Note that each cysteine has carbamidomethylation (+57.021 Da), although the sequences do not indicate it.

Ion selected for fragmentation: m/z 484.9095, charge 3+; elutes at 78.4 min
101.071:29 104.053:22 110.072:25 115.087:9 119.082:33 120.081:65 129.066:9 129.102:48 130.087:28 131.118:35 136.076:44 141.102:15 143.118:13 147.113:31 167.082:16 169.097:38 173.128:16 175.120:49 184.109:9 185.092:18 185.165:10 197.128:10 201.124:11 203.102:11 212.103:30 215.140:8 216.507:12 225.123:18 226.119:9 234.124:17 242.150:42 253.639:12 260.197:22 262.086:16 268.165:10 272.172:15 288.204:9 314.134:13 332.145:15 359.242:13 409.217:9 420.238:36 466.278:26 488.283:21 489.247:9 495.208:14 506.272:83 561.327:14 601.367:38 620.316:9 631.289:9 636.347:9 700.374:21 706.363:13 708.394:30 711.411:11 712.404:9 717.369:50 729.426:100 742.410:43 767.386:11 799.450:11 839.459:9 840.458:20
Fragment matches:
175.120: y1
409.217: y3
506.272: y4
253.639: y4^2
620.316: y5
717.369: y6
203.102: b2
332.145: b3
495.208: b4
489.247: y4-NH3
185.092: b2-H2O
314.134: b3-H2O
101.071: Q immonium
136.076: Y immonium
Plausible peptides:
1. TTEYLQPNPAYR (secure, 99%)
Chemical formula: C65H97N17O21
Precursor mass error: +1.5 ppm
Cleavages seen: 8 of 11
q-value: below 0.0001
Source protein: Endophilin-A3 (SH3GL3, Q99963)
Species: Homo sapiens
Likely also present: LQQLEALR/2 at m/z 485.79, with b2 242.150, y2 288.204, y3 359.242, y4 488.283, y5 601.367, y6 729.426

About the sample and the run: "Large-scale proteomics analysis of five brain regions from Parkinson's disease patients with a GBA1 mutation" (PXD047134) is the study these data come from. Sample species: Homo sapiens. Conditions of this sample: material: brain tissue; clinical group: idiopathic Parkinson's disease. The proteins underwent trypsin digestion. Spectra were recorded on Q Exactive HF using HCD fragmentation.